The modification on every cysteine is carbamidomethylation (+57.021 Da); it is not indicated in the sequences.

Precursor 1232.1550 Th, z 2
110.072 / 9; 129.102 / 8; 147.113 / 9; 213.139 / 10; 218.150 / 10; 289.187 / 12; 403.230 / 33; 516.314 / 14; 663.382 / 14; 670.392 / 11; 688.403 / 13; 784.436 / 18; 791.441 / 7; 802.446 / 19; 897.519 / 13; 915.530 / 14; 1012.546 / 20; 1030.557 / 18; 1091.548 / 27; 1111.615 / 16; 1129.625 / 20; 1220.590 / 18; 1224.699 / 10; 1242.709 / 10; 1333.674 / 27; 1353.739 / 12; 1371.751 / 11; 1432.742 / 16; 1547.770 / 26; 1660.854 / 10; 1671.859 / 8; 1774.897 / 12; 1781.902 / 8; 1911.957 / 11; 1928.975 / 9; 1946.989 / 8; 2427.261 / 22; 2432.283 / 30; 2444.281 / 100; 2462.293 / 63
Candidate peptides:
1. IGNTPM(ox)VYLNTIVKGCVANIAAK (0.85)
Formula: C108H183N29O32S2; Share of listed intensity explained: 18%; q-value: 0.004; Precursor neutral mass: 2462.295 Da; Termini: one end was not made by the enzyme; Order taken from the database: I1-T11, K14-A18, N19-I20
Interpreted peaks: 129.10 = y1-H2O, 147.11 = y1, 218.15 = y2, 289.19 = y3, 516.31 = y5, 1030.56 = y19-H2O 2+, 1220.59 = b11, 1333.67 = b12, 1432.74 = b13

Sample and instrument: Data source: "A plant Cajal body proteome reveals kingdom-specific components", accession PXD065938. Taxonomy: Nicotiana benthamiana. The sample: material: leaf; extract: streptavidin-enriched biotinylated proteins; treatment: biotin labelling; method: Q Exactive HF, top7; pooled peak list. The proteins had been digested by trypsin. Charge deconvolution was applied to those fragments whose charge was readable.